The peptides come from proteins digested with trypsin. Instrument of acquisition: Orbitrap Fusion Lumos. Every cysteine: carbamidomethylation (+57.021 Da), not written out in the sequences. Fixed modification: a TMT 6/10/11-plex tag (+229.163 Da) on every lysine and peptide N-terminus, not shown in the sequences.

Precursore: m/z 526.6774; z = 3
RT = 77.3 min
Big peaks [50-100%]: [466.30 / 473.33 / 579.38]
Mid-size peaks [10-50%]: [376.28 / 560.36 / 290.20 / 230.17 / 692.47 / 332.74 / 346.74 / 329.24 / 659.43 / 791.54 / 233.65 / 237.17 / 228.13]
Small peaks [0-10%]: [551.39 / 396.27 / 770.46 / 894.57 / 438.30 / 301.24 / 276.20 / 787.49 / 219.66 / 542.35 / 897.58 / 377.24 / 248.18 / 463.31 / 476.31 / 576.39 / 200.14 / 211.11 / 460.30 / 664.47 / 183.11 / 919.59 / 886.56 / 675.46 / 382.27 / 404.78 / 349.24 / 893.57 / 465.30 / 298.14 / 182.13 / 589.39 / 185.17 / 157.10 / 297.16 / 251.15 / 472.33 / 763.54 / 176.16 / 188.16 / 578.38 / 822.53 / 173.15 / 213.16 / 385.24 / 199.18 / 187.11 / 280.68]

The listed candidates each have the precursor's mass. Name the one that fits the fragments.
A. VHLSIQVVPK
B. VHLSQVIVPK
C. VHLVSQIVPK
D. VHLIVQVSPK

D, VHLIVQVSPK.

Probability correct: 0.99
Annotated peaks: 466.30 b2 | 473.33 y2 | 579.38 b3 | 376.28 y1 | 560.36 y3 | 290.20 b3(2+) | 230.17 tag ion | 692.47 b4 | 346.74 b4(2+) | 329.24 b1 | 659.43 y4 | 791.54 b5 | 233.65 b2(2+) | 237.17 y2(2+) | 228.13 int(VQ) | 551.39 a3 | 396.27 b5(2+) | 770.46 y5-NH3 | 438.30 a2 | 301.24 a1 | 787.49 y5 | 542.35 y3-H2O | 200.14 int(VQ-CO) | 460.30 b6(2+) | 664.47 a4 | 919.59 b6 | 886.56 y6 | 185.17 int(IV-CO) | 251.15 int(HL) | 763.54 a5 | 213.16 int(IV) | 385.24 y5-H2O(2+) | 187.11 int(VS) | 280.68 y3(2+)